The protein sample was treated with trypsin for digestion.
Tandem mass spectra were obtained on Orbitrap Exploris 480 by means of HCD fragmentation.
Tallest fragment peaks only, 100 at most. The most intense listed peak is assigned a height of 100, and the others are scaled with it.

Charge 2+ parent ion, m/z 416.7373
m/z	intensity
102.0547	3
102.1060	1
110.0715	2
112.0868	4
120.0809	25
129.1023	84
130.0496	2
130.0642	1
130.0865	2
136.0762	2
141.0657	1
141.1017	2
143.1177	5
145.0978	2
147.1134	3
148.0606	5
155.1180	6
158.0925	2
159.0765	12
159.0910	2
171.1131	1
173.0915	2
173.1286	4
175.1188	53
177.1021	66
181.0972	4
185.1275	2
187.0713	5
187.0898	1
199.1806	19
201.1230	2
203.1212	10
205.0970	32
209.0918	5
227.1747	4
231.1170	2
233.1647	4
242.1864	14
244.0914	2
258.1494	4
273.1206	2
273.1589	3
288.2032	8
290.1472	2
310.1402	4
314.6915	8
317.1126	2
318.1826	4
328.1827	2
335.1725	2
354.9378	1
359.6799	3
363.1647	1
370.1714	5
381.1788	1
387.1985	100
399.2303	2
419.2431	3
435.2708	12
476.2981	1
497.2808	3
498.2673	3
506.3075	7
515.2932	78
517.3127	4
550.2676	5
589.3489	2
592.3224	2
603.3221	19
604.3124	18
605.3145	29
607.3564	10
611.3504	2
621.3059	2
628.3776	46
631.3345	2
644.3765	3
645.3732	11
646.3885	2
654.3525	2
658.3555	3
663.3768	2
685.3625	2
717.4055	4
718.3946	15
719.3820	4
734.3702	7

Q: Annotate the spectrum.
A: 175.1188: y1, 290.1472: y2, 387.1985: y3, 515.2932: y4, 258.1494: y4^2+, 628.3776: y5, 314.6915: y5^2+, 205.0970: b2, 318.1826: b3, 658.3555: b6, 158.0925: y1-NH3, 273.1206: y2-NH3, 370.1714: y3-NH3, 497.2808: y4-H2O, 498.2673: y4-NH3, 611.3504: y5-NH3, 177.1021: a2, 242.1864: internal IK, 112.0868: imm. R-NH3, 120.0809: imm. F

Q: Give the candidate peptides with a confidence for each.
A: GFIKPDR, near certain